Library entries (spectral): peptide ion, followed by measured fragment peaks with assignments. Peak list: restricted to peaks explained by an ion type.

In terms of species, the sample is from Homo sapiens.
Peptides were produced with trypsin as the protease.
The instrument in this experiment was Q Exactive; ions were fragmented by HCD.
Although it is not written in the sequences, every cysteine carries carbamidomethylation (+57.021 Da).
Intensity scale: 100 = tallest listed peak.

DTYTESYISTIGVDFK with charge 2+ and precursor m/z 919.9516
mz=1358.700 rel=28 annotation=y12
mz=1229.652 rel=60 annotation=y11
mz=1142.616 rel=32 annotation=y10
mz=979.558 rel=55 annotation=y9
mz=866.471 rel=75 annotation=y8
mz=779.436 rel=22 annotation=y7
mz=565.305 rel=54 annotation=y5
mz=463.186 rel=32 annotation=b4-H2O
mz=409.213 rel=35 annotation=y3
mz=362.138 rel=37 annotation=b3-H2O
mz=294.186 rel=33 annotation=y2
mz=147.114 rel=21 annotation=y1
mz=136.077 rel=100 annotation=Y immonium
Estimated confidence: 0.99

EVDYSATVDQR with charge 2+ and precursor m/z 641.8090
mz=1054.495 rel=51 annotation=y9
mz=939.466 rel=31 annotation=y8
mz=776.400 rel=92 annotation=y7
mz=758.388 rel=12 annotation=y7-H2O
mz=689.366 rel=53 annotation=y6
mz=618.329 rel=42 annotation=y5
mz=576.235 rel=6 annotation=b5-H2O
mz=517.281 rel=16 annotation=y4
mz=418.210 rel=16 annotation=y3
mz=344.149 rel=19 annotation=b3
mz=326.138 rel=43 annotation=b3-H2O
mz=303.181 rel=100 annotation=y2
mz=286.156 rel=7 annotation=y2-NH3
mz=279.100 rel=9 annotation=internal-DY
mz=251.106 rel=30 annotation=internal-YS
mz=229.122 rel=19 annotation=b2
mz=211.110 rel=38 annotation=b2-H2O
mz=201.126 rel=99 annotation=a2
mz=175.121 rel=19 annotation=y1
mz=136.077 rel=98 annotation=Y immonium
mz=102.056 rel=16 annotation=a1
Estimated confidence: 0.99

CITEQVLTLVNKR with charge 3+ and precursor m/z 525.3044
mz=942.605 rel=17 annotation=y8
mz=843.552 rel=46 annotation=y7
mz=730.469 rel=64 annotation=y6
mz=650.883 rel=20 annotation=y11(2+)
mz=516.325 rel=24 annotation=y4
mz=246.129 rel=100 annotation=a2
mz=175.122 rel=26 annotation=y1
Estimated confidence: 0.99